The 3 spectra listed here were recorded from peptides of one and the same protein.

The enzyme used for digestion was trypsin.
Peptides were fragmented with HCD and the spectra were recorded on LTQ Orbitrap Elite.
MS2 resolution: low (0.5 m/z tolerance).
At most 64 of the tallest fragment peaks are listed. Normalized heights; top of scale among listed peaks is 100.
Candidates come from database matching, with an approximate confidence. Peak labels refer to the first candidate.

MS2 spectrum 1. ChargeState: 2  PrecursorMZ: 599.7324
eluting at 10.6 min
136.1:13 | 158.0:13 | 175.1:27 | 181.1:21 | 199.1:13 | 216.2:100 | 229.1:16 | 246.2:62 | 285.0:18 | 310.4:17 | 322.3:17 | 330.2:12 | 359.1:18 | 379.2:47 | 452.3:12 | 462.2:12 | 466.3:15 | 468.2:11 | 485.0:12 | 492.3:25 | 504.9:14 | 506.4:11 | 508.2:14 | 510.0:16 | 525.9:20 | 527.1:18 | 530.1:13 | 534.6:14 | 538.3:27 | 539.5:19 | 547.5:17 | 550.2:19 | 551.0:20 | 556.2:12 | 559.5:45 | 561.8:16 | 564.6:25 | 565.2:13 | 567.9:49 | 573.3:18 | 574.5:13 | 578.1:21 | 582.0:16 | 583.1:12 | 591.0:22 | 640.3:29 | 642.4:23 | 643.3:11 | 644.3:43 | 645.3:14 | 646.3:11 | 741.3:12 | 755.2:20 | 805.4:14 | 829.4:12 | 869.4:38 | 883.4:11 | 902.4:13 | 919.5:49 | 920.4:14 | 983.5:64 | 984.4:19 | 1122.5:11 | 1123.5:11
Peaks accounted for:
175.1,y1
322.3,y2
379.2,y3
640.3,y5
755.2,y6
869.4,y7
983.5,y8
492.3,y8++
216.2,b2
330.2,b3
158.0,y1-NH3
508.2,y4-H2O
199.1,b2-NH3
591.0,parent-H2O++
984.4,y8 iso1
Interpretation: SQNNDNM[Oxidation]GM[Oxidation]R
Conf.: almost certain, 99%

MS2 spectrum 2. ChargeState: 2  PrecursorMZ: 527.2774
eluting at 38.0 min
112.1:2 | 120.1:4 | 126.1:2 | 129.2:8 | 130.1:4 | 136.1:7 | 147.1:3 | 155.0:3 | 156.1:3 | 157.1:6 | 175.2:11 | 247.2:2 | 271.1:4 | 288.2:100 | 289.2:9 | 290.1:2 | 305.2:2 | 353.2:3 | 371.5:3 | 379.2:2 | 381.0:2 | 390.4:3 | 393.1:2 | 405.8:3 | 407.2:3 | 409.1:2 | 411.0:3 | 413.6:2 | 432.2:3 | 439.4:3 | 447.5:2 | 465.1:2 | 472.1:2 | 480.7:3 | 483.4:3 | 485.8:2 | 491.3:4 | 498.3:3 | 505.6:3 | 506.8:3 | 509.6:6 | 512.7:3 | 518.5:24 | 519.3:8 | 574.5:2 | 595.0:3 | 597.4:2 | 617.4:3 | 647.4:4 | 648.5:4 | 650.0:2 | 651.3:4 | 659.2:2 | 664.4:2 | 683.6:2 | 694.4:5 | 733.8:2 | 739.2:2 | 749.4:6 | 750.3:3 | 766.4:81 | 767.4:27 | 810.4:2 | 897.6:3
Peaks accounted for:
175.2,y1
288.2,y2
647.4,y5
810.4,y6
897.6,y7
407.2,b3
651.3,b5
766.4,b6
749.4,b6-NH3
129.2,a1
518.5,parent-H2O++
120.1,Imm-F
136.1,Imm-Y
750.3,b6-NH3 iso1
767.4,b6 iso1
Interpretation: RSYPFDLR
Conf.: almost certain, 99%

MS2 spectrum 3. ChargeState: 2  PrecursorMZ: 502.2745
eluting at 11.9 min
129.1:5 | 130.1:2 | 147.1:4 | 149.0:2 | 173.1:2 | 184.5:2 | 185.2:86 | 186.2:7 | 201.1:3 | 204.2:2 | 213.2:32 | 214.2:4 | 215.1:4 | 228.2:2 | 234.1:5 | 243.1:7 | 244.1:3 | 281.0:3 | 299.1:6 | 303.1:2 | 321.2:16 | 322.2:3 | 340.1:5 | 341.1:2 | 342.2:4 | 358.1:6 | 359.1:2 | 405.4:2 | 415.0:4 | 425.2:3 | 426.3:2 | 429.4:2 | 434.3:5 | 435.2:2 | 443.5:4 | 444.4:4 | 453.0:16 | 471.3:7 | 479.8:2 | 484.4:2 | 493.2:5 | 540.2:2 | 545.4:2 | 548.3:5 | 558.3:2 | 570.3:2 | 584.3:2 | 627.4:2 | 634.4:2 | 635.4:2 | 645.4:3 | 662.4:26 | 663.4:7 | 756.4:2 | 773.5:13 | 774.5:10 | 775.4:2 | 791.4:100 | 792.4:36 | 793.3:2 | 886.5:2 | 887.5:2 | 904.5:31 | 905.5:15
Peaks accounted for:
147.1,y1
234.1,y2
321.2,y3
434.3,y4
548.3,y5
662.4,y6
791.4,y7
904.5,y8
453.0,y8++
213.2,b2
342.2,b3
570.3,b5
129.1,y1-H2O
303.1,y3-H2O
645.4,y6-NH3
773.5,y7-H2O
886.5,y8-H2O
887.5,y8-NH3
185.2,a2
493.2,parent-H2O++
435.2,y4 iso1
663.4,y6 iso1
792.4,y7 iso1
905.5,y8 iso1
Interpretation: VLENNISSK
Conf.: almost certain, 99%

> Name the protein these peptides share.
Peptidase C45 acyl-coenzyme A:6-aminopenicillanic acid acyl-transferase (Ccel_3232, B8I0W6, Ruminiclostridium cellulolyticum).

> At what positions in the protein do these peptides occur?
SQNNDNMGMR (162-171), RSYPFDLR (238-245), VLENNISSK (284-292).

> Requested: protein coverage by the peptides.
The peptides cover 27 of the 424 residues, i.e. 6%.